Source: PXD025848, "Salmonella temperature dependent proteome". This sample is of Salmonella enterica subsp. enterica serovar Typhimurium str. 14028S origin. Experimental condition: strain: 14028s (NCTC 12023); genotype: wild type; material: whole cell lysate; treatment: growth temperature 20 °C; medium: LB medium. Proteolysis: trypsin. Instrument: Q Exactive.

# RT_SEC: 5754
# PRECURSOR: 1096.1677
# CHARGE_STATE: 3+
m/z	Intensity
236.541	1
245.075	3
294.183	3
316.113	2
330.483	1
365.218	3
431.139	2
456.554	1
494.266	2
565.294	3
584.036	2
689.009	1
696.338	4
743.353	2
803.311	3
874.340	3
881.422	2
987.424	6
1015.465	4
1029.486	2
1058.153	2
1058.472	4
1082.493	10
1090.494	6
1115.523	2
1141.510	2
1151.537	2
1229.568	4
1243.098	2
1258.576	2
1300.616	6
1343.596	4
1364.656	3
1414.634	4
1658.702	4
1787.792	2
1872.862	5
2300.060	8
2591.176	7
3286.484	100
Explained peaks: {"294.183": "y2", "365.218": "y3", "494.266": "y4", "565.294": "y5", "696.338": "y6", "881.422": "y8", "1082.493": "y10", "1229.568": "y11", "1343.596": "y12", "1414.634": "y13", "1658.702": "y15", "2300.060": "y21", "245.075": "b2", "316.113": "b3", "431.139": "b4", "803.311": "b7", "874.340": "b8", "987.424": "b9", "1058.472": "b10", "1258.576": "b12", "1872.862": "b17", "1029.486": "b19++", "2591.176": "b24", "1141.510": "b11-H2O", "1090.494": "precursor-NH3+++", "3286.484": "precursor"}
Top hit: DEADEKDAIATVNKQEDANFSNNAMAEAFK
Certainty: 0.99
Molecular formula: C137H212N38O54S
Error: +2.5 ppm
Matched intensity: 86%
Measured neutral mass: 3285.481 Da
Order taken from the database: D1-E2, E5-D7, T11-V12, N13-Q15, E16-D17, S21-N22, N23-A24, F29-K30